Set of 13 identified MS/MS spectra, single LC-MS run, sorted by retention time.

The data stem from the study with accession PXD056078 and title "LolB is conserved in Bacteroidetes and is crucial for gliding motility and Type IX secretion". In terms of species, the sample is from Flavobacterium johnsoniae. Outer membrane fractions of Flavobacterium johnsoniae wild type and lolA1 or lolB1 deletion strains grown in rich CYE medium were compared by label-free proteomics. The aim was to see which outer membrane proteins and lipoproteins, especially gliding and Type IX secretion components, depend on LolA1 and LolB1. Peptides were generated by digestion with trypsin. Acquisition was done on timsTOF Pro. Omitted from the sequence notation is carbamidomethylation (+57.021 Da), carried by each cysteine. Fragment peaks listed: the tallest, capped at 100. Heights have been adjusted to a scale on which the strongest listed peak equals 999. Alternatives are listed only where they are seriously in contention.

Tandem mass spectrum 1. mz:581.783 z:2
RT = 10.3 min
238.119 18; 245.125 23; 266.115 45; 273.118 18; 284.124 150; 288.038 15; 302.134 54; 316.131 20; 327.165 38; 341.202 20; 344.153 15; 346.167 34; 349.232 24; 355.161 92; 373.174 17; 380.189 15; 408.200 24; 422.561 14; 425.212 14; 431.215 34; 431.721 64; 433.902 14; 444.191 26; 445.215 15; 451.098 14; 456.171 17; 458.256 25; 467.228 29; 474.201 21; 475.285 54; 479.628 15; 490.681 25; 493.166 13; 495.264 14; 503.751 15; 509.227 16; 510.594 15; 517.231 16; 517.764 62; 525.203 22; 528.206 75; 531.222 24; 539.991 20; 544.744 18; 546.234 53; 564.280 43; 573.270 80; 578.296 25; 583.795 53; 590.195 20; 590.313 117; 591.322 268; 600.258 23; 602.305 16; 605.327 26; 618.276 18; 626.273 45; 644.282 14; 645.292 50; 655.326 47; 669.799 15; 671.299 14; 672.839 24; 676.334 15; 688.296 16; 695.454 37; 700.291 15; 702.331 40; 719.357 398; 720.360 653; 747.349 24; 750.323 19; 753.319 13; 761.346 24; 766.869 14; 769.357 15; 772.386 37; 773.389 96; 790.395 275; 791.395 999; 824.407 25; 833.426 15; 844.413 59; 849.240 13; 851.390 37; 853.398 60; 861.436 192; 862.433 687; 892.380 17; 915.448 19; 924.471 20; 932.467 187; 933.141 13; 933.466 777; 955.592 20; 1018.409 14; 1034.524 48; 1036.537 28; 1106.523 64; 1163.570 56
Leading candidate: ETAAAEDQTVK
Chance of being right: 0.99
Species: Flavobacterium johnsoniae
Order taken from the database: E1-T2, Q8-K11
Peak annotations:
284.124 b3-H2O
302.134 b3
355.161 b4-H2O
373.174 b4
431.215 y8²⁺
458.256 y4-NH3
475.285 y4
573.270 p-NH3²⁺
590.313 y5
702.331 y6-NH3
719.357 y6
772.386 y7-H2O
790.395 y7
844.413 y8-NH3
861.436 y8
915.448 y9-NH3
932.467 y9

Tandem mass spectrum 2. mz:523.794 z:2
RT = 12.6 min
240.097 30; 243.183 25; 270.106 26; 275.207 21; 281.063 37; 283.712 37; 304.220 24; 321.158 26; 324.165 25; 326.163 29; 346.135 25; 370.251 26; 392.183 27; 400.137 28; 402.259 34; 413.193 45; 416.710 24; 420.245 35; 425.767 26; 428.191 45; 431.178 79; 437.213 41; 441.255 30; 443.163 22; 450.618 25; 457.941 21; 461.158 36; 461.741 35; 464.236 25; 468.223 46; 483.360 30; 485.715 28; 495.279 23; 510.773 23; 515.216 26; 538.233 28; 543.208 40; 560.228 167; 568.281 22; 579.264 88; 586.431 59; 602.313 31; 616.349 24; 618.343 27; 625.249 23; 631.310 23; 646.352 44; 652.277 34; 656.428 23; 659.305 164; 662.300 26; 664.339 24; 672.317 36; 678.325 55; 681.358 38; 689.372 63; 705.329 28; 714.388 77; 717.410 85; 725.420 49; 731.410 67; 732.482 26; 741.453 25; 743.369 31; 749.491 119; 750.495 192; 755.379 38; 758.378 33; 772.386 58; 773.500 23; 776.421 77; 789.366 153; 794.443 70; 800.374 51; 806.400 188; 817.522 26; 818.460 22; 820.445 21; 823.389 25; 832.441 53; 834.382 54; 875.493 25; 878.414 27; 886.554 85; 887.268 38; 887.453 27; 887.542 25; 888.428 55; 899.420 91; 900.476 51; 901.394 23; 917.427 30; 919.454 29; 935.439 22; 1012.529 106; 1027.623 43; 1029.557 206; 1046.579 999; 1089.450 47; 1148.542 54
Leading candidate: CHYVVLKK
Chance of being right: 0.90
Species: Flavobacterium johnsoniae
Order taken from the database: none
Peak annotations:
270.106 a2
275.207 y2
461.158 b3
560.228 b4
586.431 y5
659.305 b5
749.491 y6
772.386 b6
886.554 y7
900.476 b7
1046.579 p

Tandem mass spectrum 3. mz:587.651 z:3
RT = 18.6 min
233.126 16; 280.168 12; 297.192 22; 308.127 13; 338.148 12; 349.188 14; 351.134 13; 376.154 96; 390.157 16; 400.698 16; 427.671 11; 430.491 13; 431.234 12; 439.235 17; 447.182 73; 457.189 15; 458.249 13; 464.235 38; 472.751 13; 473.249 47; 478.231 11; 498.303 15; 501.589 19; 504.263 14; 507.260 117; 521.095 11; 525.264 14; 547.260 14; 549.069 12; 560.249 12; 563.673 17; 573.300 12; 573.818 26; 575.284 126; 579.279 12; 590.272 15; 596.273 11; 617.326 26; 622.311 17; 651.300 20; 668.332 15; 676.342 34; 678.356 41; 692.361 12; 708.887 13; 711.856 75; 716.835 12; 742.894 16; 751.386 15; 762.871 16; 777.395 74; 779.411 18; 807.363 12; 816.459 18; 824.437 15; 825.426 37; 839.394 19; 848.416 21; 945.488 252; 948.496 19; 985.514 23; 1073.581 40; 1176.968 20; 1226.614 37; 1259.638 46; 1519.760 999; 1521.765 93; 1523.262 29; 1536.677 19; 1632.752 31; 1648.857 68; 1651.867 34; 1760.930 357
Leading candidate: IKPYDAKPATVNNAMK
Chance of being right: 0.99
Species: Flavobacterium johnsoniae
Order taken from the database: V11-N13, A14-K16
Peak annotations:
297.192 int(AKP)
349.188 y3
464.235 y9-H2O²⁺
473.249 y9²⁺
478.231 int(YDAK)
507.260 y14³⁺
560.249 y5-NH3
575.284 int(PYDAK)
617.326 b5
676.342 y6
711.856 y13²⁺
751.386 y14-H2O²⁺
777.395 y7
816.459 b7
824.437 y15²⁺
848.416 y8
945.488 y9
1073.581 y10
1259.638 y12
1519.760 y14
1760.930 p

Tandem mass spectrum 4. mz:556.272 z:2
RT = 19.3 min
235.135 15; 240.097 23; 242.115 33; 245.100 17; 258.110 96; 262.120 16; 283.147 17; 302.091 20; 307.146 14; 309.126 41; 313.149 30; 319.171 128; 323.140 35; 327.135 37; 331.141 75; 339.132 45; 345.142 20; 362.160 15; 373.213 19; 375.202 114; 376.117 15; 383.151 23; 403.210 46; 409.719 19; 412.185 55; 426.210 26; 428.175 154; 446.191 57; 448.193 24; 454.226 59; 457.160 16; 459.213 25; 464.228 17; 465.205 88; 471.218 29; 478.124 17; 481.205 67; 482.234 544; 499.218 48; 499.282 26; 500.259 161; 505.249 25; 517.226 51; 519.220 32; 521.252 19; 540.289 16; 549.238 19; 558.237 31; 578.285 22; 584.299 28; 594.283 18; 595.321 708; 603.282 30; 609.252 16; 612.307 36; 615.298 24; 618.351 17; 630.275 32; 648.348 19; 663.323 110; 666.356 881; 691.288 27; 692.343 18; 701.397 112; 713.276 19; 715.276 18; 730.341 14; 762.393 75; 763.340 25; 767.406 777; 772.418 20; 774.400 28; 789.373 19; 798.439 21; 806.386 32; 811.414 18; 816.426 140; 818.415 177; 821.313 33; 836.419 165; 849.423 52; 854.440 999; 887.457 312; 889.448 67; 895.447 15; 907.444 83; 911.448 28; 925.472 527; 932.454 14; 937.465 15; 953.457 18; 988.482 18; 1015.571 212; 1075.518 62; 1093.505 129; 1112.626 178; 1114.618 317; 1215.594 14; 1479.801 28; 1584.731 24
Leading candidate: DAASTAIYGSR
Chance of being right: 0.98
Order taken from the database: D1-A2, G9-R11
Peak annotations:
240.097 b3-H2O
258.110 b3
319.171 y3
327.135 b4-H2O
345.142 b4
375.202 y7-H2O²⁺
428.175 b5-H2O
446.191 b5
464.228 y4-H2O
465.205 y4-NH3
482.234 y4
499.218 b6-H2O
517.226 b6
578.285 y5-NH3
595.321 y5
612.307 b7-H2O
648.348 y6-H2O
666.356 y6
767.406 y7
836.419 y8-H2O
854.440 y8
925.472 y9

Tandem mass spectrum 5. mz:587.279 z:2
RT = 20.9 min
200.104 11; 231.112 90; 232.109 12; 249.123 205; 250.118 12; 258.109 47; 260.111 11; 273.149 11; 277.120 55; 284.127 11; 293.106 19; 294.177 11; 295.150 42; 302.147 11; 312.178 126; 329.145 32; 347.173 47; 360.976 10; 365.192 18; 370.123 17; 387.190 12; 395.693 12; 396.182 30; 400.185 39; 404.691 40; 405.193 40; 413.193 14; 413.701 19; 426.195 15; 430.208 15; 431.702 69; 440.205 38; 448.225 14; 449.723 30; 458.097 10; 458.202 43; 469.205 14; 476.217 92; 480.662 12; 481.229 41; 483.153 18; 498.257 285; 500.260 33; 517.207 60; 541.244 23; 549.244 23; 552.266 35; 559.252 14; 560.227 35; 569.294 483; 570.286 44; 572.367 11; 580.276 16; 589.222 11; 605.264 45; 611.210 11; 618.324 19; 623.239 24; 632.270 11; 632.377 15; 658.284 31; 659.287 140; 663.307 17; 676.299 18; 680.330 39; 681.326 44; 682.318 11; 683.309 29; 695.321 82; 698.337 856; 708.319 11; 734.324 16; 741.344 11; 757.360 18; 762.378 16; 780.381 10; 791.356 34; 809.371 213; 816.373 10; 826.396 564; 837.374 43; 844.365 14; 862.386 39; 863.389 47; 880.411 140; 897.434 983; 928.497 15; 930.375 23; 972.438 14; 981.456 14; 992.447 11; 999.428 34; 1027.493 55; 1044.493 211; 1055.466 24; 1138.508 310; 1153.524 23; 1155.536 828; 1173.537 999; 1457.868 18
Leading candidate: EFAQEAWHR
Chance of being right: 0.99
Species: Flavobacterium johnsoniae
Order taken from the database: none
Peak annotations:
200.104 int(AQ)
249.123 a2
258.109 int(QE)
277.120 b2
295.150 y2-NH3
312.178 y2
329.145 int(AQE)
347.173 int(FAQ)
400.185 int(AQEA)
404.691 y6-H2O²⁺
405.193 y6-NH3²⁺
413.701 y6²⁺
458.202 b4-H2O
476.217 b4
481.229 y3-NH3
498.257 y3
552.266 y4-NH3
569.294 y4
605.264 b5
658.284 b6-H2O
676.299 b6
680.330 y5-H2O
698.337 y5
809.371 y6-NH3
826.396 y6
844.365 b7-H2O
862.386 b7
880.411 y7-NH3
897.434 y7
999.428 b8
1027.493 y8-NH3
1044.493 y8
1173.537 p

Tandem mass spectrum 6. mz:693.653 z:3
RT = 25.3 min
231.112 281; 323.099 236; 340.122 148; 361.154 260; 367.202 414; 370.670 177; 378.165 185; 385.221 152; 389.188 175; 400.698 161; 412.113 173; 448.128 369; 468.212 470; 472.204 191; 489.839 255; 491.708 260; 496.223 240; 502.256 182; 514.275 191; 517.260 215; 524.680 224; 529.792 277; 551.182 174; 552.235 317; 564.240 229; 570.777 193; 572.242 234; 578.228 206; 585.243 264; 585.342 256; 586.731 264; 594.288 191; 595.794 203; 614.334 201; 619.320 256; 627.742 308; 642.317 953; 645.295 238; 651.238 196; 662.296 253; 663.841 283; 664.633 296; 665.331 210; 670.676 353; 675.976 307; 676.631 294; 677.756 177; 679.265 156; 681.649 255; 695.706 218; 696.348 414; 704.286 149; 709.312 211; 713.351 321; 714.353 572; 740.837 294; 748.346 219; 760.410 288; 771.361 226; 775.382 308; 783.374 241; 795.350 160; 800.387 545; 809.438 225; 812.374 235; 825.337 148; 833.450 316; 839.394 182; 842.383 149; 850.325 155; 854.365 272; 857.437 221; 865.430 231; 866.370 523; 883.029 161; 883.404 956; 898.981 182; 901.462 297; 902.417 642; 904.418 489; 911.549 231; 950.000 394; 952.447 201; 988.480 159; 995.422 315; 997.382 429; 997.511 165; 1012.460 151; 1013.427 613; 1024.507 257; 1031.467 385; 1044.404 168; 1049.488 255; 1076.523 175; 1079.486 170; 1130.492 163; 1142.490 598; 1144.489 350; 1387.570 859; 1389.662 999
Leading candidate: RIDAGEASTFESTDMTGYK
Chance of being right: 0.90
Species: Flavobacterium johnsoniae
Order taken from the database: R1-D3, A4-E6, T9-D14, M15-T16, G17-K19
Peak annotations:
367.202 y3
385.221 b3
400.698 b8²⁺
642.317 b6
713.351 b7
740.837 b14²⁺
783.374 b8-NH3
800.387 b8
1013.427 y9-H2O
1031.467 b10-NH3

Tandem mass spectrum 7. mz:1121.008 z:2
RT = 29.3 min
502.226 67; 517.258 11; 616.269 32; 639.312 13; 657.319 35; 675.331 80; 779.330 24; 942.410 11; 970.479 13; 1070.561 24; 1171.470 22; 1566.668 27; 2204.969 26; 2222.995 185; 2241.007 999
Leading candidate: SLTSQGTPQAVDNYYNPDDR
Chance of being right: 0.90
Species: Flavobacterium johnsoniae
Order taken from the database: S1-Q5, G6-T7, P8-V11, D12-N13, P17-R20
Peak annotations:
502.226 y4
517.258 b5
616.269 y5
657.319 b7-H2O
675.331 b7
779.330 y6
942.410 y7
1070.561 b11
1171.470 y9
1566.668 y13
2241.007 p

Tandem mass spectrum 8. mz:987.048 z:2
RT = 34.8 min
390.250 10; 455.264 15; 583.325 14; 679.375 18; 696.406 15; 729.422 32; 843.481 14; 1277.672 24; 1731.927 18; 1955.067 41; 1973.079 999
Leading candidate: IQNVQLGYTLNPEISKR
Chance of being right: 0.90
Species: Flavobacterium johnsoniae
Order taken from the database: I1-Q2, N3-V4, G7-L10, P12-I14, S15-R17
Peak annotations:
390.250 y3
455.264 b4
583.325 b5
679.375 b6-NH3
696.406 b6
729.422 y6
843.481 y7
1277.672 y11
1731.927 y15
1973.079 p

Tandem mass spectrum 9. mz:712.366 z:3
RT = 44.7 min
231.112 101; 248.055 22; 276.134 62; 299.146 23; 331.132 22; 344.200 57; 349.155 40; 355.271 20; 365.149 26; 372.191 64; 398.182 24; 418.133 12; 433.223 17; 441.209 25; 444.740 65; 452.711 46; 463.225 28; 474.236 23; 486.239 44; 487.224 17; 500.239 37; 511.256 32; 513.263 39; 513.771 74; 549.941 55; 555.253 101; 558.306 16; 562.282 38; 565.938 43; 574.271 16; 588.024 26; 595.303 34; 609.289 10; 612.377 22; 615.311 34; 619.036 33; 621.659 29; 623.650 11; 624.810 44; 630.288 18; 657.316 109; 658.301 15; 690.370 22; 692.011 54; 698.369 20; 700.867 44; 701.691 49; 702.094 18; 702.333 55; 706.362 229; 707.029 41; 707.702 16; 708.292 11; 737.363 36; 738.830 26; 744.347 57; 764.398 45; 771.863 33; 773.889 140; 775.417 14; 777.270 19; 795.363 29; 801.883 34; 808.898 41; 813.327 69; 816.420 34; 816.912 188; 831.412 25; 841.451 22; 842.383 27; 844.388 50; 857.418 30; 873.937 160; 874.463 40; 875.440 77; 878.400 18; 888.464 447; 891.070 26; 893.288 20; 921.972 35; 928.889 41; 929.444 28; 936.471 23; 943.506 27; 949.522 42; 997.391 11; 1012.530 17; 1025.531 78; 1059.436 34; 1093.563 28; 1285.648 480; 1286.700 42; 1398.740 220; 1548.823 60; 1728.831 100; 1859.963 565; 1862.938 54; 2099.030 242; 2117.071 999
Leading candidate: QFINSFLPYHPTDSVEIK
Chance of being right: 0.90
Species: Flavobacterium johnsoniae
Order taken from the database: Q1-F2, I3-N4, S5-F6, P8-Y9, P11-T12, D13-V15, E16-K18
Peak annotations:
276.134 b2
349.155 int(NSF)
372.191 b3-NH3
398.182 int(PYH)
444.740 y8²⁺
486.239 b4-NH3
500.239 int(PTDSV)
513.263 y9²⁺
558.306 y5-NH3
615.311 b10-H2O²⁺
690.370 y6
706.362 p-H2O³⁺
737.363 b6
764.398 y13-H2O²⁺
771.863 b13-H2O²⁺
816.912 y14²⁺
873.937 b15²⁺
888.464 y8
921.972 y16-NH3²⁺
929.444 b16-H2O²⁺
1025.531 y9
1285.648 y11
1398.740 y12
1728.831 b15-H2O
1859.963 y16

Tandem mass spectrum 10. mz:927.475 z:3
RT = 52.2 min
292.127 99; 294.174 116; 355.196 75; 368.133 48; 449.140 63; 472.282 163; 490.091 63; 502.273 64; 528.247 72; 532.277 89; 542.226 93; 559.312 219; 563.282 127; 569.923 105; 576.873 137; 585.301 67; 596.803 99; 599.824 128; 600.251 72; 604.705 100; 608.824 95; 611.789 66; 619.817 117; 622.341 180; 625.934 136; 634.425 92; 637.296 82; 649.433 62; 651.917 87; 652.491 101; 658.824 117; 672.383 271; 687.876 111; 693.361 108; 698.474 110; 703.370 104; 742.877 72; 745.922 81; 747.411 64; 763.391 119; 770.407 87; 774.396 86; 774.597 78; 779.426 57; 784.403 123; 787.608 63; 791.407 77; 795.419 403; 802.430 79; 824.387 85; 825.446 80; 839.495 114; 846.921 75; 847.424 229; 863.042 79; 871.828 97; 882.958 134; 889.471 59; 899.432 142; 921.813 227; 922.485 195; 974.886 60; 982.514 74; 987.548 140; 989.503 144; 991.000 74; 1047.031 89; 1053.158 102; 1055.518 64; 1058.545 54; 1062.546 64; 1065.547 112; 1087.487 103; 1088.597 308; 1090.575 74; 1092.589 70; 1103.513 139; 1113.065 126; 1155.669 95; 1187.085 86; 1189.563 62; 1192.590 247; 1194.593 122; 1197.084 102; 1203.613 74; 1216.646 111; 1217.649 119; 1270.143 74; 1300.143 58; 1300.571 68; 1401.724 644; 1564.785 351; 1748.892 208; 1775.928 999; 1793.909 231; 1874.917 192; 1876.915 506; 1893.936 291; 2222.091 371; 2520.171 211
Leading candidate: GPVHINAPFEEPLYQTVSELSVEPK
Chance of being right: 0.90
Species: Flavobacterium johnsoniae
Order taken from the database: G1-E10, P12-L13, V17-E19, V22-K25
Peak annotations:
355.196 y3-H2O
472.282 y4
559.312 y5
599.824 y11-H2O²⁺
608.824 y11²⁺
672.383 y6
784.403 y7-NH3
795.419 y14²⁺
846.921 b15²⁺
921.813 p-NH3³⁺
987.548 y9
989.503 y17-NH3²⁺
1062.546 b10
1088.597 y10
1187.085 y21-NH3²⁺
1216.646 y11
1217.649 y11 iso1
1401.724 b13
1564.785 b14
1793.909 b16
1874.917 b17-H2O
2222.091 b20

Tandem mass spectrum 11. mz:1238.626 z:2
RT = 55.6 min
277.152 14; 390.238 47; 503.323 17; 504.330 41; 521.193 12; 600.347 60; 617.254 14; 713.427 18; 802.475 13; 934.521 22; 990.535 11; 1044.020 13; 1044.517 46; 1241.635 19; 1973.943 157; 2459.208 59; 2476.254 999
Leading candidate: LYLIPTTMGESDPMDVLPQTVR
Chance of being right: 0.90
Order taken from the database: L1-Y2, P5-T7, M8-G9, E10-V16, Q19-R22
Peak annotations:
277.152 b2
390.238 b3
503.323 b4
600.347 y5
713.427 y6
802.475 b7
990.535 b9
1044.020 y19²⁺
1973.943 b18
2476.254 p

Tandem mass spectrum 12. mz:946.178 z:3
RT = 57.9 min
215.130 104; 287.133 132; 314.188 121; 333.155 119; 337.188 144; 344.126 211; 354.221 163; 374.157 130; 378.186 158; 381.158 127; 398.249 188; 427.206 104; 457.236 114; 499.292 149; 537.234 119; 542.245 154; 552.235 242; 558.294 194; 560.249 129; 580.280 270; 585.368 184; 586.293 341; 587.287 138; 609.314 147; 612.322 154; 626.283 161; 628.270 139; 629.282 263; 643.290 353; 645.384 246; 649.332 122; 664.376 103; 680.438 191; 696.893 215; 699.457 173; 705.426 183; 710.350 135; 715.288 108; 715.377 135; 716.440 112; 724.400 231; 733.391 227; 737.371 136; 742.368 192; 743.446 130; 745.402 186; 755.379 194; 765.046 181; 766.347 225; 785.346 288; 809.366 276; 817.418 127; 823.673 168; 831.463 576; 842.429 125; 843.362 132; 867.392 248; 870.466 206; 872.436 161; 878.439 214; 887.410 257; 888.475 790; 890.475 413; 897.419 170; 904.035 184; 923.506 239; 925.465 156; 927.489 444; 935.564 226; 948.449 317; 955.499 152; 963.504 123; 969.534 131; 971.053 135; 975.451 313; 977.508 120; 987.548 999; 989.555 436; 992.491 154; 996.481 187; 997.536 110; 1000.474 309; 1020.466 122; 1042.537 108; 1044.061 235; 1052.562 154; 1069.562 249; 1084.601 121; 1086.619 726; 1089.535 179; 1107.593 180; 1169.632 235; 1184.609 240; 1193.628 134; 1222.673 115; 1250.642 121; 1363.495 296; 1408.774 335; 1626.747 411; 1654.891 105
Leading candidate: GQTLVFSYVGLETQNIVVGDAATINVK
Chance of being right: 0.90
Order taken from the database: G1-T3, L4-V5, F6-S7, V9-G10, L11-I16, A22-K27
Peak annotations:
287.133 b3
499.292 b5
645.384 y6
715.377 b7-H2O
716.440 y7
733.391 b7
831.463 y8
870.466 y9-H2O
878.439 b8-H2O
888.475 y9
969.534 y10-H2O
971.053 y19²⁺
977.508 b9-H2O
987.548 y10
1044.061 y20-NH3²⁺
1052.562 b10
1086.619 y11
1169.632 y22²⁺
1654.891 y16-NH3

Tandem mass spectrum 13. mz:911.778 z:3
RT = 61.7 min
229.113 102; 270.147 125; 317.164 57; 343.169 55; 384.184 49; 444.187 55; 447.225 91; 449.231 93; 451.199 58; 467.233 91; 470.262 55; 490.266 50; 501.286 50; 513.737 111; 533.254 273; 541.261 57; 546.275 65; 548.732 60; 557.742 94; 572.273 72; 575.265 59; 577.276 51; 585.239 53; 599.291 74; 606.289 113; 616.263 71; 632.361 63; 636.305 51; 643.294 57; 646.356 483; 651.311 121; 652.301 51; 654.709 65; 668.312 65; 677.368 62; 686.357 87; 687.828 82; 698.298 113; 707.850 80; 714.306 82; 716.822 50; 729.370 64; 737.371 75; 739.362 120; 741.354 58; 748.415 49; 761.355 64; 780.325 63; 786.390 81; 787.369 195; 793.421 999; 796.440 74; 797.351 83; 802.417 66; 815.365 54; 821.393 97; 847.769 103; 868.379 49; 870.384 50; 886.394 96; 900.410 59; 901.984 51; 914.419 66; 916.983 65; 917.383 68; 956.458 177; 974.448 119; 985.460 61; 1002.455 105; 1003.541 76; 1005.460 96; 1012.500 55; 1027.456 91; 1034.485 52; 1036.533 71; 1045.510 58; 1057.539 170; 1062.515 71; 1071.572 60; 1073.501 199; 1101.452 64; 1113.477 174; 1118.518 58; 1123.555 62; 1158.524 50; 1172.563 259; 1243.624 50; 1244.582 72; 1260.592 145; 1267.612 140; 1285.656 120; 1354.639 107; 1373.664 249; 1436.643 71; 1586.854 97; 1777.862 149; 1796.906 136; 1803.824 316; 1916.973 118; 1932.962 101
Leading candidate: TSVNSYYASASLGFLDTYFIDATAR
Chance of being right: 0.90
Species: Flavobacterium johnsoniae
Order taken from the database: T1-Y6, S9-L12, G13-F14, I20-R25
Peak annotations:
270.147 b3-H2O
384.184 b4-H2O
447.225 int(FIDA)
646.356 y6
652.301 b6
707.850 y12-H2O²⁺
787.369 a7
793.421 y7
797.351 b7-H2O
815.365 b7
868.379 b8-H2O
886.394 b8
1027.456 b10-NH3
1057.539 y9
1113.477 b11-H2O
1172.563 y10
1244.582 b12
1267.612 y11-H2O
1285.656 y11
1777.862 b17